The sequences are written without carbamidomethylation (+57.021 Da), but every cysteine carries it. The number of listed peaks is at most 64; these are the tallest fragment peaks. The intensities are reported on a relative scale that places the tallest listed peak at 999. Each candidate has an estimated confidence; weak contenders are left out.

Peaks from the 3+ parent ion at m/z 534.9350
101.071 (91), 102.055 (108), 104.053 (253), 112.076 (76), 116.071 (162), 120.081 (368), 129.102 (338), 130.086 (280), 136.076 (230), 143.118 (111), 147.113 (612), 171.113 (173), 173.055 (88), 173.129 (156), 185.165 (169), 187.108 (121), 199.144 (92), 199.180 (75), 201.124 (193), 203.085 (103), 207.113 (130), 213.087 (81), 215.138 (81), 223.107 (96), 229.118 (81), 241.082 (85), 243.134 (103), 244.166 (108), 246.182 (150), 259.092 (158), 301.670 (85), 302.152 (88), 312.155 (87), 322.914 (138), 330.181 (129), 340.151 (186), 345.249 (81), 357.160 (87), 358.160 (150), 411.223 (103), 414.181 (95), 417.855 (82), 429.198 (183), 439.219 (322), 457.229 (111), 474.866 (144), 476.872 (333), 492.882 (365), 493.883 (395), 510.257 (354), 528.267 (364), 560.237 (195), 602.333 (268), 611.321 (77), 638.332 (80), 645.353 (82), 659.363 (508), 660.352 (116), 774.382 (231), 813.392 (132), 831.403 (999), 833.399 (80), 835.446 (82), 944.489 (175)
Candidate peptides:
* EEVVAMIGDGPCVVK, probability 99%
Modifications: only the fixed ones | Monoisotopic mass: 1601.7793 Da | Precursor mass error: +2.4 ppm | Matched intensity: 58% | Protein match: Plexin-B1 (PLXNB1, O43157) | Protein's organism: Homo sapiens | Observed mass: 1601.783 Da
Fragment annotation: 102.055 = a1, 104.053 = imm(M), 129.102 = y1-H2O, 130.086 = y1-NH3, 143.118 = int(VA-CO), 147.113 = y1, 171.113 = int(VA), 173.055 = int(GD), 173.129 = y3 2+, 199.144 = int(VV), 201.124 = int(EV-CO), 203.085 = int(AM), 229.118 = int(EV), 241.082 = b2-H2O, 246.182 = y2, 259.092 = b2, 301.670 = y5 2+, 302.152 = int(VAM), 330.181 = y6 2+, 340.151 = b3-H2O, 345.249 = y3, 357.160 = int(PCV), 358.160 = b3, 414.181 = int(GPCV), 439.219 = b4-H2O, 457.229 = b4, 510.257 = b5-H2O, 528.267 = b5, 602.333 = y5, 774.382 = y7, 813.392 = y8-H2O, 831.403 = y8, 944.489 = y9

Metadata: Sample organism: Homo sapiens. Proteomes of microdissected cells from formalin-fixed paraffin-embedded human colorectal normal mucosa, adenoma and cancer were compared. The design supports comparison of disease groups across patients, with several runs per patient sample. Sample details: material: colorectal tissue, microdissected cells (FFPE); clinical group: adenoma. The proteins underwent trypsin digestion. For these spectra the fragmentation method was HCD.